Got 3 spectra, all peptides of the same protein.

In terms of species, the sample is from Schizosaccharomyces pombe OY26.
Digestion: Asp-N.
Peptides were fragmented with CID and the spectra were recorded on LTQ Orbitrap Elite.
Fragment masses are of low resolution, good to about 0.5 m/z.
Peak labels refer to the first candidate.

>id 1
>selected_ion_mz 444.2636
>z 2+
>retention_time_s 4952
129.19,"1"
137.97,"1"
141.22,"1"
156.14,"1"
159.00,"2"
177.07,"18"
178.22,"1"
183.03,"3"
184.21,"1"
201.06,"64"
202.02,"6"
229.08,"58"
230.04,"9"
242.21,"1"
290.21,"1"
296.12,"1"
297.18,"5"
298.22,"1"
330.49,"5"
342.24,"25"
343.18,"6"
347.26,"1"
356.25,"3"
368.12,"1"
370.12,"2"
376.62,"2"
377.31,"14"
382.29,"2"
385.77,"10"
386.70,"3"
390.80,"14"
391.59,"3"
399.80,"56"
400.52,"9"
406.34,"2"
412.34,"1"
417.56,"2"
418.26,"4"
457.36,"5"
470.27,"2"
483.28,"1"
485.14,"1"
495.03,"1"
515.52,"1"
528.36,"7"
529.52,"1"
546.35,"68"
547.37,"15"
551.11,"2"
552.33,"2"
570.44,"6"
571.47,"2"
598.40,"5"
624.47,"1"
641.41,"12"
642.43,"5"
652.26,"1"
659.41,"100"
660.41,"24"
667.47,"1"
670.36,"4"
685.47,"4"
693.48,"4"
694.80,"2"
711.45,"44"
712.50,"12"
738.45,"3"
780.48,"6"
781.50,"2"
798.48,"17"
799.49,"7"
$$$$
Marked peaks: {"y2": 177.07, "y4": 418.26, "y5": 546.35, "y6": 659.41, "b2": 229.08, "b3": 342.24, "b5": 598.40, "b6": 711.45, "b7": 798.48, "b7²⁺": 399.80, "y2-H2O": 159.00, "y5-H2O": 528.36, "y6-H2O": 641.41, "b6-H2O": 693.48, "b7-H2O": 780.48, "a2": 201.06, "y5-H2O M+1": 529.52, "y5 M+1": 547.37, "y6 M+1": 660.41, "b6 M+1": 712.50, "b7 M+1": 799.49}
Likeliest peptide: DLLKQLSA
Assignment confidence: 99%

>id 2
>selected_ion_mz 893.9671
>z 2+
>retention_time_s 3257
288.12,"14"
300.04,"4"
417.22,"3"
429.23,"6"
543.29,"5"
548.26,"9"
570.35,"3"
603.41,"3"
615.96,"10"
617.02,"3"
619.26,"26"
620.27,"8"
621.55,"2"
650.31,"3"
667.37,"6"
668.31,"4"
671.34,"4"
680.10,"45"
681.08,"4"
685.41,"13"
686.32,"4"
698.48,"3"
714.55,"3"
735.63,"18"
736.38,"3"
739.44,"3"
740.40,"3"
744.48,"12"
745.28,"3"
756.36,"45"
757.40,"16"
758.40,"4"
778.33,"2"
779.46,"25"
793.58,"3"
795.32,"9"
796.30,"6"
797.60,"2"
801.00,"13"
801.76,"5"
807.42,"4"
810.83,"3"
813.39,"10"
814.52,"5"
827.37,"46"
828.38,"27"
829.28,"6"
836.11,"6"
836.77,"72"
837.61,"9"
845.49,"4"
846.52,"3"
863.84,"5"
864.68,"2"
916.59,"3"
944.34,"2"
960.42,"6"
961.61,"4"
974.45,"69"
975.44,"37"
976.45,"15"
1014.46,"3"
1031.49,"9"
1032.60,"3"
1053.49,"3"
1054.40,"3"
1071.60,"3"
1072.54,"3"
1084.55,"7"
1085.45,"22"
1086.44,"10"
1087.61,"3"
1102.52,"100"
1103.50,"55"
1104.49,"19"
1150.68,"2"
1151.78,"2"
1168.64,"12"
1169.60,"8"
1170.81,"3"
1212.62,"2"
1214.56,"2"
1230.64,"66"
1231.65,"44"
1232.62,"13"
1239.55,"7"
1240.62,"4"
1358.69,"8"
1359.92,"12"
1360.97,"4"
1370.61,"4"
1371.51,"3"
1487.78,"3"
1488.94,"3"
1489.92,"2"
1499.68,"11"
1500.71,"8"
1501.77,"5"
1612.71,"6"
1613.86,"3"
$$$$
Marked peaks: {"y2": 288.12, "y3": 417.22, "y4": 548.26, "y5": 619.26, "y6": 756.36, "y7": 827.37, "y8": 974.45, "y9": 1102.52, "y10": 1230.64, "y10²⁺": 615.96, "y11": 1358.69, "y11²⁺": 680.10, "y12": 1487.78, "y12²⁺": 744.48, "y13²⁺": 801.00, "y14²⁺": 836.77, "b3": 300.04, "b4": 429.23, "b6": 685.41, "b7": 813.39, "b8": 960.42, "b9": 1031.49, "b10": 1168.64, "b11": 1239.55, "b12": 1370.61, "b13": 1499.68, "b14": 1612.71, "y9-H2O": 1084.55, "y9-NH3": 1085.45, "y10-H2O": 1212.62, "b6-H2O": 667.37, "b7-H2O": 795.32, "b9-NH3": 1014.46, "y5 M+1": 620.27, "b6 M+1": 686.32, "y6 M+1": 757.40, "b7 M+1": 814.52, "y7 M+1": 828.38, "b8 M+1": 961.61, "y8 M+1": 975.44, "b9 M+1": 1032.60, "y9-NH3 M+1": 1086.44, "y9 M+1": 1103.50, "b10 M+1": 1169.60, "y10 M+1": 1231.65, "b11 M+1": 1240.62, "b12 M+1": 1371.51, "b13 M+1": 1500.71, "b14 M+1": 1613.86}
Likeliest peptide: DAIEKKQFAHAMELR
Assignment confidence: 99%

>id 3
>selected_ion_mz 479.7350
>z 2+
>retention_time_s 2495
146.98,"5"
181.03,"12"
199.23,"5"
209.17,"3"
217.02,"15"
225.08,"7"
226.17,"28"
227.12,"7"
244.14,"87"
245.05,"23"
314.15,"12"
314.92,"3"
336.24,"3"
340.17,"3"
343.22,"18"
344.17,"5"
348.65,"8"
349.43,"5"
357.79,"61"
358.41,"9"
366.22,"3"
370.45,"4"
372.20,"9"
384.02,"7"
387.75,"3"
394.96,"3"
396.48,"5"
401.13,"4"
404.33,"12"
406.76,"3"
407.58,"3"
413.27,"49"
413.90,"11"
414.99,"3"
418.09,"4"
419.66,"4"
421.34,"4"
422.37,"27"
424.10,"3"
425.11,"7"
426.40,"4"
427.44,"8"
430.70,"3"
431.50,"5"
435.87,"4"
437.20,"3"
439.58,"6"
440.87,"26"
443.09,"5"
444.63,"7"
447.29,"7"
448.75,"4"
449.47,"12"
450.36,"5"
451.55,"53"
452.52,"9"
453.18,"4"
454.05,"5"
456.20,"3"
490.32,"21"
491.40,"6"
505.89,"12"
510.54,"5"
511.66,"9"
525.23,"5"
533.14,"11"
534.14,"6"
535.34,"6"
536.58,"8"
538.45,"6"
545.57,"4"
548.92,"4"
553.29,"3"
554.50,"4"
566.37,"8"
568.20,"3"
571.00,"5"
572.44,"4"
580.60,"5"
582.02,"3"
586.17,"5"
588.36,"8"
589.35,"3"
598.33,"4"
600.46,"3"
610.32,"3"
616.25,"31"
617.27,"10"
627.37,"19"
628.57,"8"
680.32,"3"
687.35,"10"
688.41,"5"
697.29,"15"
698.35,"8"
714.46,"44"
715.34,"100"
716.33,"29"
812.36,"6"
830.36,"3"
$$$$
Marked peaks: {"y2": 244.14, "y3": 343.22, "y4": 490.32, "y5": 627.37, "y6": 714.46, "y6²⁺": 357.79, "y7²⁺": 422.37, "b2": 245.05, "b5": 616.25, "b6": 715.34, "b7": 812.36, "y2-H2O": 226.17, "y5-NH3": 610.32, "y7-H2O²⁺": 413.27, "b3-H2O": 314.15, "b5-H2O": 598.33, "b6-H2O": 697.29, "a2": 217.02, "a6": 687.35, "y4 M+1": 491.40, "b5 M+1": 617.27, "b6-H2O M+1": 698.35, "b6 M+1": 716.33}
Likeliest peptide: DESHFVPK
Assignment confidence: 99%

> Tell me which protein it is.
ATP-dependent 6-phosphofructokinase (pfk1, O42938).

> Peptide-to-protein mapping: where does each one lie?
DLLKQLSA (109-116), DAIEKKQFAHAMELR (540-554), DESHFVPK (573-580).

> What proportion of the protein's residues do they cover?
3% of the protein: 31 of 942 residues.